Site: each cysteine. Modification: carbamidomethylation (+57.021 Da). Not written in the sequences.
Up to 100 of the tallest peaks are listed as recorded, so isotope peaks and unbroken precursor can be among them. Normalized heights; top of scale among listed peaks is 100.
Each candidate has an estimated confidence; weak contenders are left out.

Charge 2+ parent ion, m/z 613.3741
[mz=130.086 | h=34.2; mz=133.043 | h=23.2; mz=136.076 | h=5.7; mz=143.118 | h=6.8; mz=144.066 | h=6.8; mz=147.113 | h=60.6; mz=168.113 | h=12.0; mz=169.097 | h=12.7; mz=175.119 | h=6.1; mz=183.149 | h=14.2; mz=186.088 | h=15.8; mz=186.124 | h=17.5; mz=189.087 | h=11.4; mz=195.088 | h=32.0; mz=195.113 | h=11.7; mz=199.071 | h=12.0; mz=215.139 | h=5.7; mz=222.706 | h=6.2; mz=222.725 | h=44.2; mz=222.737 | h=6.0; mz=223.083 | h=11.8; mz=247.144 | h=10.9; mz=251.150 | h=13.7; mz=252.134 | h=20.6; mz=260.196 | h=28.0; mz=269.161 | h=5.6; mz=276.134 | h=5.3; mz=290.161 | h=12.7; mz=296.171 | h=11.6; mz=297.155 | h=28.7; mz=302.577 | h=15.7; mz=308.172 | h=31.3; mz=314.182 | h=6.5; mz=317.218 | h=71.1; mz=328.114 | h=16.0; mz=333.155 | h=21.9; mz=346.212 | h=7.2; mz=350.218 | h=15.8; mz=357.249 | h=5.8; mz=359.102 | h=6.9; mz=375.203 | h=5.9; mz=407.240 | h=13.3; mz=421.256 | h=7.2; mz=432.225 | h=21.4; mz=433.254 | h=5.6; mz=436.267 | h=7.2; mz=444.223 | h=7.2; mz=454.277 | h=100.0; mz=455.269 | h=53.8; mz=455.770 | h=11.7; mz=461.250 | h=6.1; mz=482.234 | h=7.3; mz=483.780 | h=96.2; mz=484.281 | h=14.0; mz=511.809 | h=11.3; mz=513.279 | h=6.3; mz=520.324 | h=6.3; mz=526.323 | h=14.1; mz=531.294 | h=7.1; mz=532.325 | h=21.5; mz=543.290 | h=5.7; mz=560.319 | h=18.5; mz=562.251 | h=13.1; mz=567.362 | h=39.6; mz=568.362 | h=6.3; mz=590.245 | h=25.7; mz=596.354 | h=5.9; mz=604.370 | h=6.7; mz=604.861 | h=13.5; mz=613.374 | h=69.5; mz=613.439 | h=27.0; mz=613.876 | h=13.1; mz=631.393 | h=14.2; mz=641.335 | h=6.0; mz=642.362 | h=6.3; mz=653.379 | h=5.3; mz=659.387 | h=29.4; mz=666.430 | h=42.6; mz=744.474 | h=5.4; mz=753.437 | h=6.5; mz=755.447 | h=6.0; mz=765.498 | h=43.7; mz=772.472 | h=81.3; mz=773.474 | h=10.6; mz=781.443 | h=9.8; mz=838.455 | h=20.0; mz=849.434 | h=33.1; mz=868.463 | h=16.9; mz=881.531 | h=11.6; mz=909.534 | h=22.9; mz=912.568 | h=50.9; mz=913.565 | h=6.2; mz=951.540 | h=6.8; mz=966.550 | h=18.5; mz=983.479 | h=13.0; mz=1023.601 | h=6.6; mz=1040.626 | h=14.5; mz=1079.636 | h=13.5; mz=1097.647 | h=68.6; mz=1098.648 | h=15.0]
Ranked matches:
- KGQFVVIHGIK | confident
Modifications: none
Elemental formula: C58H96N16O13
Calculated monoisotopic mass: 1224.7343 Da
Mass error: -0.5 ppm
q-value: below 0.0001
Species: Cajanus cajan
Observed mass: 1224.734 Da
Residues whose order the peaks leave open: none
Interpreted peaks: y1-NH3 at 130.086; y1 at 147.113; b2-H2O at 168.113; b2-NH3 at 169.097; int. GQ at 186.088; b2 at 186.124; int. HG at 195.088; int. FV at 247.144; int. IH at 251.150; y2 at 260.196; int. QF at 276.134; b3-H2O at 296.171; b3-NH3 at 297.155; int. IHG at 308.172; b3 at 314.182; y3 at 317.218; int. GQF at 333.155; int. FVV at 346.212; int. VIH at 350.218; int. QFV at 375.203; int. VIHG at 407.240; int. IHGI at 421.256; int. GQFV at 432.225; a4 at 433.254; y4-H2O at 436.267; b4-NH3 at 444.223; y4 at 454.277; b8++ at 455.269; b8++ M+1 at 455.770; b4 at 461.250; b9++ at 483.780; b9++ M+1 at 484.281; a5 at 532.325; b5-NH3 at 543.290; b5 at 560.319; y5 at 567.362; y5 M+1 at 568.362; precursor-H2O++ at 604.370; precursor-NH3++ at 604.861; precursor++ at 613.374; precursor++ M+1 at 613.876; a6 at 631.393; b6-NH3 at 642.362; b6 at 659.387; y6 at 666.430; a7 at 744.474; b7-NH3 at 755.447; y7 at 765.498; b7 at 772.472; b7 M+1 at 773.474; a8 at 881.531; b8 at 909.534; y8 at 912.568; y8 M+1 at 913.565; b9 at 966.550; y9-NH3 at 1023.601; y9 at 1040.626; b10 at 1079.636; y10 at 1097.647; y10 M+1 at 1098.648

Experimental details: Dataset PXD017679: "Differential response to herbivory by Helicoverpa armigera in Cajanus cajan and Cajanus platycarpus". Sampled organism(s): Cajanus cajan. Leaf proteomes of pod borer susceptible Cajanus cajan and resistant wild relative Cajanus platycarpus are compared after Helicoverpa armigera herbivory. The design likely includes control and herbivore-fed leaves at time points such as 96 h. Experimental condition: material: leaf. The peptides result from digestion with trypsin. Instrument = Q Exactive HF.